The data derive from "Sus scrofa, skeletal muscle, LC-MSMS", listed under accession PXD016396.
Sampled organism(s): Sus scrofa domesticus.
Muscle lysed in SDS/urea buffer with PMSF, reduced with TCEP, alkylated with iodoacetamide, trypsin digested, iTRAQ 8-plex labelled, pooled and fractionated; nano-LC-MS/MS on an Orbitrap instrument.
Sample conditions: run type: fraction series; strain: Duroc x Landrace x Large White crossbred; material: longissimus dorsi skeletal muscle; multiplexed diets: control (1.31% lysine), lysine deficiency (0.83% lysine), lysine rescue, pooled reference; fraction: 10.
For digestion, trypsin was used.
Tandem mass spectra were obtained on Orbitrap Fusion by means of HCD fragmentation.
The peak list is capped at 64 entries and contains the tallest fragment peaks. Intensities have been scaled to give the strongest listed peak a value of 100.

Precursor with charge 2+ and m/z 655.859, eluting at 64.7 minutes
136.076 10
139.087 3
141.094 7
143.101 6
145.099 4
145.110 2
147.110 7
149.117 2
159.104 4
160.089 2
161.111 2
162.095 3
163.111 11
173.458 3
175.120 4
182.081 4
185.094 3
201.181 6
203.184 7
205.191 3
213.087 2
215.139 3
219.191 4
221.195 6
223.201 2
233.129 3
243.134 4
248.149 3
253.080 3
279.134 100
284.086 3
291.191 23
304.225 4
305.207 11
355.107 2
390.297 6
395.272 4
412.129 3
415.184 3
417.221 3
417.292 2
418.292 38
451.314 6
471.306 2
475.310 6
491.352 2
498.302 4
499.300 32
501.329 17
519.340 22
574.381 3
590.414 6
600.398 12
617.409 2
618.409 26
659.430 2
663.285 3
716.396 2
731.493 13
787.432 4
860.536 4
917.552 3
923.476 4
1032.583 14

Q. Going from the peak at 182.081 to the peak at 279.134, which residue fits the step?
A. Observed 97.053, residue mass 97.053, matched to proline (P).

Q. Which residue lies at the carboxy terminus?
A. Tyrosine, Y.

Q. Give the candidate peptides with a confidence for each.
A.
#1 [iTRAQ8plex]-LTVLEGDPY [very high, 99%]

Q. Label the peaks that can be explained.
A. {"Y immonium": 136.076, "y1": 182.081, "int. DP": 213.087, "int. LE-CO": 215.139, "int. LE": 243.134, "y2": 279.134, "a1": 390.297, "b1": 418.292, "a2": 491.352, "b2-H2O": 501.329, "b2": 519.340, "a3": 590.414, "b3-H2O": 600.398, "b3": 618.409, "b4": 731.493, "b5": 860.536, "b6": 917.552, "b7": 1032.583}

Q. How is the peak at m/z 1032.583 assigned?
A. At m/z 1032.583 the ion is b7, which denotes the first 7 residues (LTVLEGD), charge 1+.

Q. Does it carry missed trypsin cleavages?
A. None.

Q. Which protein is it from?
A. Titin (A0A480SN35), residues 6786 to 6794; number of other genes with the same peptide: 18.

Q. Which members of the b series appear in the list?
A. b1, b2, b3, b4, b5, b6 and b7.